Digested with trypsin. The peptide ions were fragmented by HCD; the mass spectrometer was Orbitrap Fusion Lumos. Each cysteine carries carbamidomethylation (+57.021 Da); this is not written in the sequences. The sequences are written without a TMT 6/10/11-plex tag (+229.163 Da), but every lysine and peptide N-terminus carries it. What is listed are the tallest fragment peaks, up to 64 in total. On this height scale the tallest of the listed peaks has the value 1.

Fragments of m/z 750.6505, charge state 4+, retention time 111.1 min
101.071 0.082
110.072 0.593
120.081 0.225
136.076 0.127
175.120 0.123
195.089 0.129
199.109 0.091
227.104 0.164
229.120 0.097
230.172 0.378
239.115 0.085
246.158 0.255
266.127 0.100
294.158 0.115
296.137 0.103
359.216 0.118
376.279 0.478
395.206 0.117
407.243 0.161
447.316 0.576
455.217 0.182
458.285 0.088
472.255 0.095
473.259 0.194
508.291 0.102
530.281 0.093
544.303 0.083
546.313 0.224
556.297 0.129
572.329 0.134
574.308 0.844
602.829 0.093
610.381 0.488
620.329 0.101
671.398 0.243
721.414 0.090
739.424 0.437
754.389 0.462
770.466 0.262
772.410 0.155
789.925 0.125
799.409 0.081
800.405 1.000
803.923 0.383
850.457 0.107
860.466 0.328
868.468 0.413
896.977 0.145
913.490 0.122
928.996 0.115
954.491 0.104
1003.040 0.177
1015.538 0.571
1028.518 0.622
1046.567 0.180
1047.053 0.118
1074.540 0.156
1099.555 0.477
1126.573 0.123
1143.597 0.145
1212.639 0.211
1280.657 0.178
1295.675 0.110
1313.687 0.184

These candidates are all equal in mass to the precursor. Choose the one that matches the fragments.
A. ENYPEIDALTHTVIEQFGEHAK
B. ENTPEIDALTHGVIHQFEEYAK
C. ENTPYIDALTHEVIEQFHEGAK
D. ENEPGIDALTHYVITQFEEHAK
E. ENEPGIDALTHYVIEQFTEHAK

ENTPEIDALTHGVIHQFEEYAK, option B. b and y ions matched in the spectrum: 5 for A, 21 for B, 6 for C, 4 for D and 4 for E.

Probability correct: 99%
Assigned peaks: 101.071 [imm Q]; 110.072 [imm H]; 120.081 [imm F]; 136.076 [imm Y]; 195.089 [internal-HG]; 199.109 [internal-TP]; 227.104 [internal-PE]; 229.120 [internal-ID]; 230.172 [cleaved tag]; 239.115 [internal-TH]; 266.127 [internal-HQ]; 294.158 [internal-HGV]; 296.137 [internal-THG]; 359.216 [b1]; 376.279 [y1]; 395.206 [internal-THGV]; 407.243 [internal-HGVI]; 447.316 [y2]; 455.217 [internal-PEID]; 473.259 [b2]; 546.313 [a3]; 556.297 [b3-H2O]; 574.308 [b3]; 610.381 [y3]; 721.414 [y4-H2O]; 739.424 [y4]; 754.389 [b12^2+]; 772.410 [a5]; 800.405 [b5]; 803.923 [b13^2+]; 850.457 [y5-H2O]; 860.466 [b14^2+]; 868.468 [y5]; 913.490 [b6]; 928.996 [b15^2+]; 1015.538 [y6]; 1028.518 [b7]; 1099.555 [b8]; 1126.573 [y7-NH3]; 1143.597 [y7]; 1212.639 [b9]; 1280.657 [y8]; 1295.675 [b10-H2O]; 1313.687 [b10]